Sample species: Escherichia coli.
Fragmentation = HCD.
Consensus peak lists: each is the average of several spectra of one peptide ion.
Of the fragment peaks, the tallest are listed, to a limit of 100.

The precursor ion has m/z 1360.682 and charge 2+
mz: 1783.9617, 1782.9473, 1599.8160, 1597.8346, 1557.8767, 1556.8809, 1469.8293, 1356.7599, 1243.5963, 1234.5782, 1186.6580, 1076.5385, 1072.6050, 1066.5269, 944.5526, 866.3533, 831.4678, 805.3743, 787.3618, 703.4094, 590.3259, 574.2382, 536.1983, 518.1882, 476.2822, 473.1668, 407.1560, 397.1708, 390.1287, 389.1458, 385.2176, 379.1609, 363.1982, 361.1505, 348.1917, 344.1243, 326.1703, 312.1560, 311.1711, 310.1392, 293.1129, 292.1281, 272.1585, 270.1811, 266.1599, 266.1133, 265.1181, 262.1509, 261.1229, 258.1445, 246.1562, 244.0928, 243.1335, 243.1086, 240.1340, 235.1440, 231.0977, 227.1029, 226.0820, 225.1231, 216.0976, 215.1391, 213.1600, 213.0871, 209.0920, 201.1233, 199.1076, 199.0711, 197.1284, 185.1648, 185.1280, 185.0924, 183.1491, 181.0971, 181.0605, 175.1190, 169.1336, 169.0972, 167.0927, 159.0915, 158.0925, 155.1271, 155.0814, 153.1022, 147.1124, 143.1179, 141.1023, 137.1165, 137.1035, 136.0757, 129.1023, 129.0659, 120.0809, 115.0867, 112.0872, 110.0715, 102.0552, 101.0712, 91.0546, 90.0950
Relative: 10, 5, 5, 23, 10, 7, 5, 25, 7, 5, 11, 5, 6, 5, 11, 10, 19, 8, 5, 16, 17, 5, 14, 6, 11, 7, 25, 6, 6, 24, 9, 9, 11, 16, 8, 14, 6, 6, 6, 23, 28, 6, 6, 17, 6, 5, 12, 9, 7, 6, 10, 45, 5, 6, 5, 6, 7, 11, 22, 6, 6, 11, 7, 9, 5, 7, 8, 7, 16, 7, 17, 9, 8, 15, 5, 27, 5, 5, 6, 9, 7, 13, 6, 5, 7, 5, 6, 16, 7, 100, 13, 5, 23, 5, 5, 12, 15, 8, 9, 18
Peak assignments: 175.1190 is y1 | 262.1509 is y2 | 363.1982 is y3 | 476.2822 is y4 | 590.3259 is y5 | 703.4094 is y6 | 831.4678 is y7 | 944.5526 is y8 | 1072.6050 is y9 | 1186.6580 is y10 | 1356.7599 is y12 | 1556.8809 is y14 | 244.0928 is b2 | 407.1560 is b3 | 536.1983 is b4 | 158.0925 is y1-NH3 | 226.0820 is b2-H2O | 389.1458 is b3-H2O | 390.1287 is b3-NH3 | 518.1882 is b4-H2O | 102.0552 is a1 | 216.0976 is a2 | 379.1609 is a3 | 181.0971 is internal TP-H2O | 197.1284 is internal LT-H2O | 199.1076 is internal TP | 201.1233 is internal SI | 209.0920 is internal PE-H2O | 215.1391 is internal LT | 225.1231 is internal EI-H2O | 227.1029 is internal PE | 240.1340 is internal SIG-H2O | 243.1086 is internal NQ | 243.1335 is internal EI | 258.1445 is internal SIG | 265.1181 is internal YE-CO | 293.1129 is internal YE | 101.0712 is immonium Q | 112.0872 is immonium R-NH3 | 136.0757 is immonium Y | 1557.8767 is y14 isotope
Leading candidate: ENYEIM[Carbamidomethyl]TPESIGLNQIQLNLTSR
Match probability: 98%
Mods: carbamidomethylation on M6; Chemical formula: C116H190N32O41S; Share of listed intensity explained: 54%; Backbone bonds with an ion: 15 of 22; Species: Escherichia coli; Residues the ladder does not order: E1-N2, I5-E9, S10-I11, G12-L13